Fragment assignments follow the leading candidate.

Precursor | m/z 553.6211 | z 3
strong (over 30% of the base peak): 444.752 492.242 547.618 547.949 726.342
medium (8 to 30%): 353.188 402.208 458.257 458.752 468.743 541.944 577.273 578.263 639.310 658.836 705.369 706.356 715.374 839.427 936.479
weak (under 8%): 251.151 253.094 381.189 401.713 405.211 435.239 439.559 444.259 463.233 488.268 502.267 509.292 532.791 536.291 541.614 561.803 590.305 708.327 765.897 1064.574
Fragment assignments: y3+ +TER at 405.211, y4+ +S at 492.242, y5+ +F at 639.310, y6+ +S at 726.342, y7+ +I at 839.427, y8+ +P at 936.479, y8++ at 468.743, y9+ +K at 1064.574, y9++ at 532.791, y10++ +D at 590.305, y11++ +H at 658.836, y11+++ at 439.559, y12++ +L at 715.374, y13++ +T at 765.897, y6-H2O+ at 708.327, b4-NH3+ at 463.233, b5-H2O+ at 577.273, b5-NH3+ at 578.263, b6-H2O+ at 705.369, b6-NH3+ at 706.356, b6-H2O++ at 353.188, b7-H2O++ at 401.713, b7-NH3++ at 402.208, b8-H2O++ at 458.257, b8-NH3++ at 458.752, b9-NH3++ at 502.267, precursor-H2O+++ at 547.618, precursor-NH3+++ at 547.949, internal LH at 251.151, internal HD at 253.094, internal HDK at 381.189
Best candidate: QTLHDKPISFSTER (99%)
Modifications: none; Formula: C72H115N21O24; Precursor mass error: -0.5 ppm; Explained intensity: 85%; Bond coverage: 11 of 13; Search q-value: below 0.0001; Protein match: DNA gyrase subunit B (gyrB, O33367); Residues: 246-259; Protein's organism: Myxococcus xanthus; Residues the ladder does not order: T12-R14

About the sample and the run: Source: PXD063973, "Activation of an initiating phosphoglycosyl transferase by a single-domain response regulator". The sample was prepared from Myxococcus xanthus DK 1622. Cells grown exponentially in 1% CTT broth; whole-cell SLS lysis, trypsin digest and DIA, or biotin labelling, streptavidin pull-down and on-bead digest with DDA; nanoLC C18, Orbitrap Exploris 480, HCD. Sample conditions: strain: DK1622 background; material: cells. Protein digestion was performed with trypsin. The fragmentation method was HCD, and the measurements were made on Orbitrap Exploris 480.